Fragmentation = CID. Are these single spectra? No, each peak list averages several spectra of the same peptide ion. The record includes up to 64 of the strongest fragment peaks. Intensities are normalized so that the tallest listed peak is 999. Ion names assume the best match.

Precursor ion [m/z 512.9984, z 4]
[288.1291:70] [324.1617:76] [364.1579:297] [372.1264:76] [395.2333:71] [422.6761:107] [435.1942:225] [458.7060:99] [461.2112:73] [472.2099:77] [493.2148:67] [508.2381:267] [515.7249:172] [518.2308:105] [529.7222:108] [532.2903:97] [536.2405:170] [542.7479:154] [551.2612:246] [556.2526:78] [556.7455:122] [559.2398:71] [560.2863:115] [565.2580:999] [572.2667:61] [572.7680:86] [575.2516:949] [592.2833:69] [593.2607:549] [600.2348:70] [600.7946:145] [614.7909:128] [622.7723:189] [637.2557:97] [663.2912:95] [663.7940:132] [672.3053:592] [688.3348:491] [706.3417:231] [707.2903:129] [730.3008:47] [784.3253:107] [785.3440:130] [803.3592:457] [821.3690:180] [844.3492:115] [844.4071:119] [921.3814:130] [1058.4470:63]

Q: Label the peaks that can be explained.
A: y3 (364.1579), y4 (435.1942), y5 (536.2405), y6 (593.2607), y7 (706.3417), y8 (821.3690), b5 (560.2863), b7 (844.4071), b9++ (508.2381), b10++ (565.2580), b11++ (614.7909), b12++ (672.3053), y5-H2O (518.2308), y6-H2O (575.2516), y6-H2O++ (288.1291), y7-H2O (688.3348), y8-H2O (803.3592), b10-H2O++ (556.2526), b10-NH3++ (556.7455), b12-NH3++ (663.7940), a5 (532.2903), SVH internal (324.1617), SVHH internal (461.2112), HHFH internal (559.2398)

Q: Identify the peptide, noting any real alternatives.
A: VSVHHFHGNNVDLGTAC[Carbamidomethyl]GK
Match confidence: 99%
Other candidates: none in contention